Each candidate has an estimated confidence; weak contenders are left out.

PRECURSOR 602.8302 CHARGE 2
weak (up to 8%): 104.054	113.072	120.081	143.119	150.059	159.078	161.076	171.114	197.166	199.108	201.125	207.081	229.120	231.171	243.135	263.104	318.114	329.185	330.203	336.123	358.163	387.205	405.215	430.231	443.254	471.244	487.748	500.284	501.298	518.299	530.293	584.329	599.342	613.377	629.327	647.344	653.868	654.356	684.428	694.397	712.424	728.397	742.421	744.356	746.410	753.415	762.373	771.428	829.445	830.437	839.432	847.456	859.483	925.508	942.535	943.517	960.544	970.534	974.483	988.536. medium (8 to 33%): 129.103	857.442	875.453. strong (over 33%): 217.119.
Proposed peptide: EFKLEDILPT, 99%
Monoisotopic mass: 1203.6387 Da
Cleavages seen: 6 of 9
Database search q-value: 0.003
Source protein: Adenylosuccinate synthetase (purA, A0A1M6D4E7)
Cleavage: one end was not made by the enzyme
Order not fixed by the main ion series: E1-K3, P9-T10
Explained peaks: 120.081 immonium F, 199.108 y(2)-H2O+, 201.125 int(DI-CO), 217.119 y(2)+, 229.120 int(DI), 243.135 int(LE), 330.203 y(3)+, 358.163 int(LED), 387.205 b(3)-H2O+, 405.215 b(3)+, 471.244 int(LEDI), 500.284 b(4)-H2O+, 518.299 b(4)+, 629.327 b(5)-H2O+, 647.344 b(5)+, 744.356 b(6)-H2O+, 762.373 b(6)+, 847.456 a(7)+, 857.442 b(7)-H2O+, 875.453 b(7)+, 960.544 a(8)+, 970.534 b(8)-H2O+, 988.536 b(8)+

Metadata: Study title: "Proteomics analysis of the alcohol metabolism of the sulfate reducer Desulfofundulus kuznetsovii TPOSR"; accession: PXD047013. The sample originates from Desulfofundulus sp. TPOSR. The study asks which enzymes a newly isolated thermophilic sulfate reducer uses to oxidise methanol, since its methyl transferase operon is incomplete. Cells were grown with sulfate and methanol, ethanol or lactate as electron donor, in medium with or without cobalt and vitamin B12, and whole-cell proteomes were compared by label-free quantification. The sample: strain: TPOSR (DSM 110707); genome: GCF_011393055.1; material: cells; treatment: methanol (20 mM) as electron donor; time: mid-exponential phase. The proteins had been digested by trypsin. Fragmentation by HCD; spectra measured on Orbitrap Exploris 480.